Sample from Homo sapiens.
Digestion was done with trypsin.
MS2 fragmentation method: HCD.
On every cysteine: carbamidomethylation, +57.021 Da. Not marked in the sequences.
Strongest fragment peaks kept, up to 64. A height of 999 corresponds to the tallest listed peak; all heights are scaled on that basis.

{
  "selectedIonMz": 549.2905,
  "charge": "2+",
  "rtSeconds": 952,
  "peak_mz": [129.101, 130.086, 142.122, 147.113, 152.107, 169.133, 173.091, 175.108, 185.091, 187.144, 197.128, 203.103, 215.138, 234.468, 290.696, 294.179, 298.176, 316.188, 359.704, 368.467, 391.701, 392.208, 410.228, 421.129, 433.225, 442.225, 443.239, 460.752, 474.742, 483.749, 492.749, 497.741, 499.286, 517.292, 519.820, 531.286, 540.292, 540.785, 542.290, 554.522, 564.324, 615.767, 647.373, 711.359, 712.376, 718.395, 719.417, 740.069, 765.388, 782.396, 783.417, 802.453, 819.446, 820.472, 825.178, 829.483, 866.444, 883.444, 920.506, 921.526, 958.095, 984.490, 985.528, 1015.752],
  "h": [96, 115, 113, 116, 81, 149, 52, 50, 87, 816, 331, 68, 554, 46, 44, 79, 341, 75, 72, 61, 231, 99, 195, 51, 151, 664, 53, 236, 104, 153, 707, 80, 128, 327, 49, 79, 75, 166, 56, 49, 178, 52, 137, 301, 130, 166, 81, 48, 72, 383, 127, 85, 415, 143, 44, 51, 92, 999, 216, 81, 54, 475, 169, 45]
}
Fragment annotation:
mz,ion
129.101,y1-H2O
130.086,y1-NH3
147.113,y1
173.091,internal-TA
175.108,internal-TT-CO
185.091,internal-TT-H2O
187.144,a2
197.128,b2-H2O
203.103,internal-TT
215.138,b2
294.179,y2
298.176,b3-H2O
316.188,b3
359.704,y6-CH4SO++
391.701,y6++
410.228,y7-CH4SO++
433.225,y7-H2O++
442.225,y7++
460.752,y8-CH4SO++
483.749,y8-H2O++
492.749,y8++
517.292,precursor-CH4SO++
564.324,y4
711.359,y5
718.395,y6-CH4SO
782.396,y6
819.446,y7-CH4SO
883.444,y7
984.490,y8
Best match: LTTAM[Oxidation]NRFK
Estimated confidence: almost certain, 99%
Lower-ranked matches: none
Modifications: oxidation on M5; Molecular formula: C47H80N14O14S; Monoisotopic mass: 1096.5699 Da; Species: Homo sapiens